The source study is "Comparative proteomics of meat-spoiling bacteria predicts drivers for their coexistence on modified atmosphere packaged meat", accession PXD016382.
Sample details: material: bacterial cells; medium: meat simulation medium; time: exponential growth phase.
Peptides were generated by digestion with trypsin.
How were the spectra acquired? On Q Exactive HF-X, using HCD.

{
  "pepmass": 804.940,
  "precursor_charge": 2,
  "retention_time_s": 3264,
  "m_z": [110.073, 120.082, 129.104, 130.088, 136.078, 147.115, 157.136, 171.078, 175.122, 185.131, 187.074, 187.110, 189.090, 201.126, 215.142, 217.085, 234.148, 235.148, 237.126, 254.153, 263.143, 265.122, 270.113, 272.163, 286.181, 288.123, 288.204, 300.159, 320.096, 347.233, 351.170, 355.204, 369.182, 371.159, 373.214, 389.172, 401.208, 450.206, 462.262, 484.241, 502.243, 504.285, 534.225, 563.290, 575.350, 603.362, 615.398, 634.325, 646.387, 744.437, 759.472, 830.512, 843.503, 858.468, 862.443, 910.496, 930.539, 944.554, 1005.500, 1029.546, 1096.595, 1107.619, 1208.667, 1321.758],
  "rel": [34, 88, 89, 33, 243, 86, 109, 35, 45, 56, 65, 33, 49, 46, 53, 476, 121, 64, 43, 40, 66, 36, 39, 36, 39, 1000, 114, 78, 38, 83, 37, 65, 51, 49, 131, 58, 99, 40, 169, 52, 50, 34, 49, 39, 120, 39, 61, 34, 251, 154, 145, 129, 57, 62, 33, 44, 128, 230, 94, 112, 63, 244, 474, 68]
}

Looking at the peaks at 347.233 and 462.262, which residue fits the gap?
Measured gap 115.029 versus residue mass 115.027: a match to aspartate (D).

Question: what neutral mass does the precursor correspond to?
1607.865 Da, obtained as 2 × (m/z − 1.00728).

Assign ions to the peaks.
y1 +K 147.115; y2 +S 234.148; y3 +I 347.233; y4 +D 462.262; y5 +L 575.350; y6 +A 646.387; y7 +I 759.472; y8 +A 830.512; y9 +N 944.554; y10 +Y 1107.619; y11 +T 1208.667; y12 +I 1321.758; b2 +TD 217.085; b3 +A 288.123; b4 +I 401.208; y1-18 129.104; y1-17 130.088; b3-18 270.113; a2 189.090; a4 373.214; internal AI-28 157.136; internal AI 185.131; internal DA 187.074; internal IS 201.126; internal IT 215.142; internal TY-28 237.126; internal TY 265.122; internal AIT 286.181; internal DAI 300.159; internal TYNA 450.206; Y immonium 136.078

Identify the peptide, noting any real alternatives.
TDAITYNAIALDISK
How sure: 0.99